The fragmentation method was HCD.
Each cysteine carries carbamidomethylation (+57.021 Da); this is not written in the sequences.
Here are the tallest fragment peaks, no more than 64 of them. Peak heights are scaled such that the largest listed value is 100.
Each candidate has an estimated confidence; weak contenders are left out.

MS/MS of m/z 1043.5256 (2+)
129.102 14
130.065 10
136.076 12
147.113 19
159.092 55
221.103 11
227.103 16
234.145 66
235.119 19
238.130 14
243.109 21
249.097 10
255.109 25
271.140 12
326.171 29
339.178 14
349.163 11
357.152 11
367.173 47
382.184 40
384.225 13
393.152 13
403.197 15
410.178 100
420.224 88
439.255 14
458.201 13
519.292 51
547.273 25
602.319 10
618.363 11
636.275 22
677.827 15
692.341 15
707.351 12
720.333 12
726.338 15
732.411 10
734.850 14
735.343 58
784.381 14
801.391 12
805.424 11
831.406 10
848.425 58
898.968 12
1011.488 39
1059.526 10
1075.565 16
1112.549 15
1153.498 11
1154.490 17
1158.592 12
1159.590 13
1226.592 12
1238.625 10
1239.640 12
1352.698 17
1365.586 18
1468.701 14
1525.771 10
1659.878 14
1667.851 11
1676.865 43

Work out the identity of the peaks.
129.10: y1-H2O
136.08: imm. Y
147.11: y1
159.09: imm. W
227.10: PE internal
234.15: y2
235.12: HP internal
243.11: NQ internal
255.11: b2-H2O
326.17: PEV internal
357.15: NQN internal
382.18: a3
393.15: b3-NH3
403.20: y3-NH3
410.18: b3
420.22: y3
439.26: PEVI internal
458.20: TNQN internal
519.29: y4
602.32: PEVIY internal
618.36: y5
636.28: b5
677.83: b11++
707.35: a6
726.34: b12-NH3++
732.41: y6
734.85: b12++
735.34: b6
784.38: b13++
831.41: b7-NH3
848.43: b7
898.97: y15-NH3++
1011.49: b8
1075.57: y9
1112.55: b9
1226.59: b10
1238.63: y10
1468.70: b12
1676.87: y14

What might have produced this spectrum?
(+43.01)-TQHPEVIYTNQNVVWSK 99%

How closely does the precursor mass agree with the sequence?
The m/z should be 1043.5213 in theory, so the error is +4.2 ppm.

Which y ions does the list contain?
y1, y2, y3, y4, y5, y6, y9, y10 and y14.

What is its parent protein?
Adenosine deaminase 2 (ADA2, Q9NZK5), residues 190 to 206.

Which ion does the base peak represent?
The signal at m/z 410.178 corresponds to b3, namely the first 3 residues (TQH), charge 1+.